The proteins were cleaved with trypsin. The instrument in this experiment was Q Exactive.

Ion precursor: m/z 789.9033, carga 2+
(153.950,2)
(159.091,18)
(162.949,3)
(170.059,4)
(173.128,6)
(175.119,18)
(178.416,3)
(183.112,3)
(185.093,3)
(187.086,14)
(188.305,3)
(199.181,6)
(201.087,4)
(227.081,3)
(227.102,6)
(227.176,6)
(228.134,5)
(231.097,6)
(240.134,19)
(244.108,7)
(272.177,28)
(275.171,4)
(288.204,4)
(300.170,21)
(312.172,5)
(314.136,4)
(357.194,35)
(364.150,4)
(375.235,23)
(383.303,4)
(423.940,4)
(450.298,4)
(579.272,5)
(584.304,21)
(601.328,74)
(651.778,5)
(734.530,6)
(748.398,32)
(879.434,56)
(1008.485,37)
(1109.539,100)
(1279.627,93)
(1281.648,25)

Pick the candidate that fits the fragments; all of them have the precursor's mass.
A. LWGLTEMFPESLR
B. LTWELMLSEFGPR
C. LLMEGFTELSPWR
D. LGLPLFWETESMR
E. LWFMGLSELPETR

Answer: A
The counts of b and y ions that match are 11 for A, 2 for B, 2 for C, 1 for D and 4 for E.

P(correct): 99%
What each peak is: y9 = 1109.539, y11 = 1279.627, y5 = 601.328, y7 = 879.434, y8 = 1008.485, b3 = 357.194, y6 = 748.398, a2 = 272.177, y3 = 375.235, y5-NH3 = 584.304, b2 = 300.170, Imm-W = 159.091, y1 = 175.119, int(WG) = 244.108, int(PE) = 227.102, int(TE) = 231.097, int(PES) = 314.136, y2 = 288.204